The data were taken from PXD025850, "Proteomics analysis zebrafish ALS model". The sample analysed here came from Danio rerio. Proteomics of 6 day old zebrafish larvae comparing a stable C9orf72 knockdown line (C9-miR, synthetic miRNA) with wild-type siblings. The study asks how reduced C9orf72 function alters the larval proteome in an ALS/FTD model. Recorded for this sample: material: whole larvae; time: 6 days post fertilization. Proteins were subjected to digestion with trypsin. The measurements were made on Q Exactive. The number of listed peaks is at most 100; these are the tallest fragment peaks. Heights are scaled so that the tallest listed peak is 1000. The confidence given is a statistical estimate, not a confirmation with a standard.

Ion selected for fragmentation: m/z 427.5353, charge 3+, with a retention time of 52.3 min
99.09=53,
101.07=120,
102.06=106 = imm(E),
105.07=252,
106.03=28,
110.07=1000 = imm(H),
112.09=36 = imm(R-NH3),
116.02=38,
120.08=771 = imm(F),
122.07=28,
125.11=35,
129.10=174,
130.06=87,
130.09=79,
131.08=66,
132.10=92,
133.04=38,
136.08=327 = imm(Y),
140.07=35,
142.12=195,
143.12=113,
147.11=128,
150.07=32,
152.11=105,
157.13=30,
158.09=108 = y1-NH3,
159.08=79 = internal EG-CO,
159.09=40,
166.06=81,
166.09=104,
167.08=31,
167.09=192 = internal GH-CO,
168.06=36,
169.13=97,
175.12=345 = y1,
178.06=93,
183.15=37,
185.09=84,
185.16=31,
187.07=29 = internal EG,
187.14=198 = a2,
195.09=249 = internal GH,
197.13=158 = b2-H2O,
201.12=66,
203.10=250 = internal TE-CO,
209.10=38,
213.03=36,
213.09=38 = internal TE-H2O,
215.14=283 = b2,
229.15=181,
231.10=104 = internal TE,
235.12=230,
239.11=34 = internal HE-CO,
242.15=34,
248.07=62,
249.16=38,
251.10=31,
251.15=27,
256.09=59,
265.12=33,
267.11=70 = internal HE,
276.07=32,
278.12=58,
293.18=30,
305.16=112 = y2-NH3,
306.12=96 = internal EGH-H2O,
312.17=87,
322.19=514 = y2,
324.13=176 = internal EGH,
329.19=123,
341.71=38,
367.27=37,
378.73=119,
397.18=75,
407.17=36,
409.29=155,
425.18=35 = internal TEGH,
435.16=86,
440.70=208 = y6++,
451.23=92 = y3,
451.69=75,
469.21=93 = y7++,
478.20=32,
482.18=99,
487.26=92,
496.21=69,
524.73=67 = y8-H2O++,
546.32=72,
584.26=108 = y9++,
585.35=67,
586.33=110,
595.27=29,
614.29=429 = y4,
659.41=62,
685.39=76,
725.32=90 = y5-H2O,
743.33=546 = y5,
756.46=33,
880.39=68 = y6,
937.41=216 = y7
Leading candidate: LTEGHEYEFR [near certain, 99%]
Modifications: none
Formula: C57H81N15O19
Theoretical neutral mass: 1279.5833 Da
Mass error: +0.6 ppm
Intensity explained: 60%
Cleavages seen: 9 of 9
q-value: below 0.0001
Observed mass: 1279.584 Da
Stretches of unproven order: none